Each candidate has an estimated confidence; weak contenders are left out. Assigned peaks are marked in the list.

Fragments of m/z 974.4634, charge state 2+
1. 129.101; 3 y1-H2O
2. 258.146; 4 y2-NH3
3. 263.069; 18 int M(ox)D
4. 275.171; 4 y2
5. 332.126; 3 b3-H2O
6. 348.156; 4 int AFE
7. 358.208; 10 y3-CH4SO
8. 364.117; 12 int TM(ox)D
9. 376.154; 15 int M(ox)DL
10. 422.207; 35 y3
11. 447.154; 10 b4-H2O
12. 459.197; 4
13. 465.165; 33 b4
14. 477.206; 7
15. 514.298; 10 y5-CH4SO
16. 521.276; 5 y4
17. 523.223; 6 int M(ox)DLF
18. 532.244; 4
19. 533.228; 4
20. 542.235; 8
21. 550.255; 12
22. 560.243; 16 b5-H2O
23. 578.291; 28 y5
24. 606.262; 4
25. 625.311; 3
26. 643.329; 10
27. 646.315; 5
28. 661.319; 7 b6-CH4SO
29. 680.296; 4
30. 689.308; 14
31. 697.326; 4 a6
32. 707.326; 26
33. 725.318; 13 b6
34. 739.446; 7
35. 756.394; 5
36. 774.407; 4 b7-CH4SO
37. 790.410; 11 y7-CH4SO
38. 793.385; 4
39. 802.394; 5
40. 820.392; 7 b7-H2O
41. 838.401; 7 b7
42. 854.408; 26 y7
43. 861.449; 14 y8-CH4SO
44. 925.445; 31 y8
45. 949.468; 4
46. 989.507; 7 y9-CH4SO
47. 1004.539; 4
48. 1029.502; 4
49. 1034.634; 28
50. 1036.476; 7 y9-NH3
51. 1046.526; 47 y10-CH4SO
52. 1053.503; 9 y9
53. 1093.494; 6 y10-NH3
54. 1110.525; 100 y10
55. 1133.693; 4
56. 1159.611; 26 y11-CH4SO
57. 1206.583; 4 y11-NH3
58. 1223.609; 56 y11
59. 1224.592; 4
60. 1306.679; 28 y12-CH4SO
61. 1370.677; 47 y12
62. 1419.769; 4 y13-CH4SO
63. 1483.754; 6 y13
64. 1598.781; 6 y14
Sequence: TTM(ox)DLFLGQAFEGVM(ox)QK - high, 99%
Precursor mass error: +0.2 ppm | Matched intensity: 80% | Bond coverage: 12 of 16 | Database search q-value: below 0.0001 | From protein: NAD(P)H dehydrogenase subunit CRR3, chloroplastic (KIW84_061244, A0A9D4W570) | Taxon: Pisum sativum | Precursor neutral mass: 1946.912 Da

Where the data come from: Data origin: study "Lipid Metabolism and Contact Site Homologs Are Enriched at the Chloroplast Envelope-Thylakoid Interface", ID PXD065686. The sample was taken from Lathyrus oleraceus. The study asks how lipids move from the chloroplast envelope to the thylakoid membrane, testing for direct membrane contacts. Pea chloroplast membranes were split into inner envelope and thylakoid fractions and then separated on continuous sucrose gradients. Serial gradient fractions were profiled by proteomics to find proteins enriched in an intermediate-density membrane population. Recorded for this sample: material: chloroplast membrane fraction; extract: sucrose gradient membrane fraction, in-gel tryptic digest. Proteolysis was carried out with trypsin. Instrument: Orbitrap Eclipse.